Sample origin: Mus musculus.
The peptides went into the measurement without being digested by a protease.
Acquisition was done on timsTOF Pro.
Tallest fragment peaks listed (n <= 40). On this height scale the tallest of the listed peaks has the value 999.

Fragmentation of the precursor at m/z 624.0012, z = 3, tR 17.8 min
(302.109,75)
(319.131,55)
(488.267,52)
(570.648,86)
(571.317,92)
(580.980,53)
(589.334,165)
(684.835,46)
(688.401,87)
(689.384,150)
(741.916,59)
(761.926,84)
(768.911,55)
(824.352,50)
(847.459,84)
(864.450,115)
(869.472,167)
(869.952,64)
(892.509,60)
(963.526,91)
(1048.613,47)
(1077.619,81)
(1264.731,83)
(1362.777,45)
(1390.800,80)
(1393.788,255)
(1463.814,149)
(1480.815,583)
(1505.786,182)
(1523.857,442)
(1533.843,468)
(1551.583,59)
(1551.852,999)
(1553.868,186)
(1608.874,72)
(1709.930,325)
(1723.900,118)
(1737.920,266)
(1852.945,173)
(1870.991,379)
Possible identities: {"(+42.01)-AAYKLVLIRHGESAWN": "99%"}
Formula: C86H132N24O23
Calculated mass: 1868.9897 Da
Mass error: -4.2 ppm
Intensity explained: 63%
Protein match: Phosphoglycerate mutase 1 (Pgam1, Q9DBJ1)
Position in protein: 2-17
Protein's organism: Mus musculus
Residues the ladder does not order: A1-Y3, K4-L5, L7-G11
Assignments: 302.109 is y2-NH3, 571.317 is b5-H2O, 589.334 is b5, 688.401 is b6, 761.926 is y13++, 869.472 is b15++, 1264.731 is b11, 1393.788 is b12, 1463.814 is b13-NH3, 1480.815 is b13, 1523.857 is a14, 1533.843 is b14-H2O, 1551.852 is b14, 1709.930 is a15, 1737.920 is b15